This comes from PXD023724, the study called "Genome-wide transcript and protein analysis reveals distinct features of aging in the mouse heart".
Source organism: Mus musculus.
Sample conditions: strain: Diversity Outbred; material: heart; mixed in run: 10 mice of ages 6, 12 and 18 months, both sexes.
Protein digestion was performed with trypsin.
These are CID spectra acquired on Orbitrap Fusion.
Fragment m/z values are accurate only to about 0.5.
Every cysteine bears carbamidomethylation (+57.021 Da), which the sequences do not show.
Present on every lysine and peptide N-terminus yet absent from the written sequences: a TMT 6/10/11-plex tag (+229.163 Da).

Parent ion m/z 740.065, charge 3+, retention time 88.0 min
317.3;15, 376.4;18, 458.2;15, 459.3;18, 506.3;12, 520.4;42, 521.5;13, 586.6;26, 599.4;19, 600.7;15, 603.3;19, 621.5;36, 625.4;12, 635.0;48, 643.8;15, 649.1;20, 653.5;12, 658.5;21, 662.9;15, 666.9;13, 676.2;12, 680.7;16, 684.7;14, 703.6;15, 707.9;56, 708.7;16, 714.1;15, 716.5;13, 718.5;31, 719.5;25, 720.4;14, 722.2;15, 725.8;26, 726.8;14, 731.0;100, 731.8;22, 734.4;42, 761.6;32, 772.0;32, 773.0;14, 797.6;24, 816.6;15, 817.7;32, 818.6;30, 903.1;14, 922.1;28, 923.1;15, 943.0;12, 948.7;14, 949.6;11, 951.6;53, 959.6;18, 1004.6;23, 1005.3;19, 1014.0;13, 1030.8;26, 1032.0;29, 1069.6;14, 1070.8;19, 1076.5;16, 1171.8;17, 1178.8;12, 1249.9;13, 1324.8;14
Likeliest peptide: unassigned
Precursor neutral mass: 2217.173 Da